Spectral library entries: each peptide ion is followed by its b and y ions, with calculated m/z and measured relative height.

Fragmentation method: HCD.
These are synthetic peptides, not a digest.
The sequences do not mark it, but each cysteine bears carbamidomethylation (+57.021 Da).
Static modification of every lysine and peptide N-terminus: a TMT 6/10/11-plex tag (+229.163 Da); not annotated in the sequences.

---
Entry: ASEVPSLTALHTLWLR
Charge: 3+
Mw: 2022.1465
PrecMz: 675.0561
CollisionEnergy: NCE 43
mzs: [175.1190, 288.2030, 301.2073, 388.2393, 413.2401, 474.2823, 517.2819, 587.3664, 616.3503, 688.4141, 713.4031, 800.4351, 825.4730, 913.5192, 938.5571, 1009.5942, 1014.5669, 1085.6040, 1110.6418, 1198.6881, 1223.7260, 1310.7579, 1407.8107]
intensities: [22, 4, 9, 12, 5, 9, 97, 13, 100, 28, 4, 25, 23, 4, 9, 8, 3, 2, 8, 2, 2, 2, 2]
annotation: ["y(1)", "y(2)", "b(1)", "b(2)", "y(6)++", "y(3)", "b(3)", "y(4)", "b(4)", "y(5)", "b(5)", "b(6)", "y(6)", "b(7)", "y(7)", "y(8)", "b(8)", "b(9)", "y(9)", "b(10)", "y(10)", "y(11)", "y(12)"]

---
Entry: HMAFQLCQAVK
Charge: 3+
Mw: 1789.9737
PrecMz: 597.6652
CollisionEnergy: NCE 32
mzs: [249.6384, 285.1570, 358.6912, 376.2757, 417.7389, 422.7205, 475.3441, 479.2625, 498.2696, 546.3813, 569.3067, 623.3071, 658.8257, 674.4398, 716.3751, 834.4705, 844.4337, 947.5546, 957.5178, 1117.5485]
intensities: [5, 16, 15, 97, 3, 100, 76, 26, 19, 84, 49, 6, 6, 46, 47, 38, 62, 12, 32, 4]
annotation: ["b(2)++", "b(3)++", "b(4)++", "y(1)", "y(5)++", "b(5)++", "y(2)", "b(6)++", "b(2)", "y(3)", "b(3)", "b(8)++", "b(9)++", "y(4)", "b(4)", "y(5)", "b(5)", "y(6)", "b(6)", "b(7)"]

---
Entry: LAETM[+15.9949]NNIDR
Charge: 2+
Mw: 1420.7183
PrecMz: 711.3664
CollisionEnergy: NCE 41
mzs: [175.1190, 290.1459, 343.2543, 403.2299, 414.2914, 517.2729, 543.3340, 631.3158, 644.3817, 791.4171, 1019.5029, 1132.5870]
intensities: [100, 7, 44, 5, 47, 6, 36, 10, 30, 3, 2, 2]
annotation: ["y(1)", "y(2)", "b(1)", "y(3)", "b(2)", "y(4)", "b(3)", "y(5)", "b(4)", "b(5)", "b(7)", "b(8)"]

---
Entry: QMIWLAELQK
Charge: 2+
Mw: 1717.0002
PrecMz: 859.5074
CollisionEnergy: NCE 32
mzs: [358.2288, 376.2757, 489.2693, 504.3343, 602.3533, 617.4184, 746.4610, 788.4327, 817.4981, 901.5167, 930.5822, 972.5538, 1101.5964, 1116.6615, 1214.6805, 1229.7455, 1342.7390, 1360.7860]
intensities: [65, 43, 80, 35, 100, 40, 34, 58, 69, 55, 51, 31, 39, 87, 19, 31, 13, 38]
annotation: ["b(1)", "y(1)", "b(2)", "y(2)", "b(3)", "y(3)", "y(4)", "b(4)", "y(5)", "b(5)", "y(6)", "b(6)", "b(7)", "y(7)", "b(8)", "y(8)", "b(9)", "y(9)"]

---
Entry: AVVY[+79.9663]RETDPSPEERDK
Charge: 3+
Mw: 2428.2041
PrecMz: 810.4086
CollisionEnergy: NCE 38
mzs: [301.2073, 324.2055, 376.2757, 388.7268, 400.2757, 449.7411, 491.3027, 499.3441, 501.7745, 514.2624, 545.2905, 564.7863, 593.8169, 622.2997, 647.4038, 714.3421, 742.3738, 776.4464, 1002.5417, 1015.4751, 1027.4751, 1089.5737, 1128.5652, 1186.6266, 1243.5922]
intensities: [6, 3, 13, 7, 5, 1, 4, 4, 7, 1, 1, 2, 100, 42, 2, 1, 1, 3, 2, 1, 1, 3, 2, 19, 22]
annotation: ["b(1)", "y(3)++", "y(1)", "y(4)++", "b(2)", "b(5)++", "y(2)", "b(3)", "y(6)++", "b(6)++", "y(7)++", "b(7)++", "y(8)++", "b(8)++", "y(3)", "b(10)++", "b(4)", "y(4)", "y(6)", "y(14)++", "b(15)++", "y(7)", "b(7)", "y(8)", "b(8)"]